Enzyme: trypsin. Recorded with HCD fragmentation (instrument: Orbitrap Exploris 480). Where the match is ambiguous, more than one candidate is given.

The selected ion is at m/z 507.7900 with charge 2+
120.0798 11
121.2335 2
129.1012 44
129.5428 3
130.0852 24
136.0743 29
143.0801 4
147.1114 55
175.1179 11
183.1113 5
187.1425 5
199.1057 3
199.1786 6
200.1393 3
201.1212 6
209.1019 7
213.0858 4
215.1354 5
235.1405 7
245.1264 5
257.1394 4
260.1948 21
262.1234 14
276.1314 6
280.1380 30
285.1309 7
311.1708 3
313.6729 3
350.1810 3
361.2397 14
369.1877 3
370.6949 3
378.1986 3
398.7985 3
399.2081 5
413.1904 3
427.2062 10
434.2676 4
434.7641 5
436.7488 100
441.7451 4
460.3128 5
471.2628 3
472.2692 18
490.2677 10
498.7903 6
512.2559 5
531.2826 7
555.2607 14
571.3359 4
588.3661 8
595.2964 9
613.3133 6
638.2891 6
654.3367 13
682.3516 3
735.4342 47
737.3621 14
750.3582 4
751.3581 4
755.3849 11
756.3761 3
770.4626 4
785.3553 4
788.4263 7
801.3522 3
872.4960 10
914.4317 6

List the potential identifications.
AAHFQVTLK
Assignment confidence: 0.99

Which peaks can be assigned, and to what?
{"120.0798": "imm F", "129.1012": "y(1)-H2O", "130.0852": "y(1)-NH3", "143.0801": "b(2)", "147.1114": "y(1)", "183.1113": "int(VT-H2O)", "187.1425": "int(TL-CO)", "201.1212": "int(VT)", "209.1019": "int(AH)", "215.1354": "int(TL)", "257.1394": "int(HF-CO)", "260.1948": "y(2)", "262.1234": "b(3)-H2O", "276.1314": "int(FQ)", "280.1380": "b(3)", "285.1309": "int(HF)", "361.2397": "y(3)", "369.1877": "b(7)-H2O^2", "378.1986": "b(7)^2", "399.2081": "a(4)", "413.1904": "int(HFQ)", "427.2062": "b(4)", "436.7488": "y(7)^2", "460.3128": "y(4)", "472.2692": "y(8)^2", "512.2559": "int(HFQV)", "555.2607": "b(5)", "571.3359": "y(5)-NH3", "588.3661": "y(5)", "654.3367": "b(6)", "735.4342": "y(6)", "737.3621": "b(7)-H2O", "755.3849": "b(7)", "872.4960": "y(7)"}

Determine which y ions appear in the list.
y1, y2, y3, y4, y5, y6, y7 and y8.

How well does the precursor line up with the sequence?
Calculation gives m/z 507.7902, hence an error of -0.4 ppm.

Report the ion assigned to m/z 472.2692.
The ion y(8)^2 accounts for m/z 472.2692: the last 8 residues (AHFQVTLK), charge 2+.

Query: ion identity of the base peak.
The annotation at m/z 436.7488 is y(7)^2, which stands for the last 7 residues (HFQVTLK), charge 2+.